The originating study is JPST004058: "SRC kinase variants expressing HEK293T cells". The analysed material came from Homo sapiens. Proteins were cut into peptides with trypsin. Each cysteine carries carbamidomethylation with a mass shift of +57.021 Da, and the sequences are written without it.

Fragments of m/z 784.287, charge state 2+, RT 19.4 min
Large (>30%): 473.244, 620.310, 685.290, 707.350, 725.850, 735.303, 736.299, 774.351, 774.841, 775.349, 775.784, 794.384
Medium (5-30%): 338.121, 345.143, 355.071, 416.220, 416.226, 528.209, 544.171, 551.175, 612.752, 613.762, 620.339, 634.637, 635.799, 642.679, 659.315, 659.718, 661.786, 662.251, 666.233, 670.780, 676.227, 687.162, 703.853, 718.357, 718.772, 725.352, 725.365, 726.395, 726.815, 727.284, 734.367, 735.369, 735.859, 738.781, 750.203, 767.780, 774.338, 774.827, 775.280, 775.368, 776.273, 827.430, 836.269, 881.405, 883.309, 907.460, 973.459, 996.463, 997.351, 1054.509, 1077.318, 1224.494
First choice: MNS(+79.97)CNSSSFGPSGR
Conf.: 95%
Could also be: none in contention
PTMs: phosphorylation on S3
Formula: C57H91N20O26PS2
Calculated monoisotopic mass: 1566.5592 Da
Intensity explained: 31%
Cleavages seen: 7 of 13
Source protein: Homeobox protein Hox-B6 (HOXB6, P17509)
Protein's organism: Homo sapiens
Observed mass: 1566.559 Da
Stretches of unproven order: N2-N5, P11-R14
Peak labels: 416.226 -> y4, 473.244 -> y5, 612.752 -> y12-H3PO4^2, 620.310 -> y6, 676.227 -> b6-H3PO4, 687.162 -> b5, 707.350 -> y7, 718.772 -> y13^2, 735.303 -> precursor-H3PO4^2, 775.280 -> precursor-H2O^2, 775.784 -> precursor-NH3^2, 794.384 -> y8, 881.405 -> y9, 997.351 -> b9-H3PO4, 1077.318 -> b9-H2O, 1224.494 -> y12-H3PO4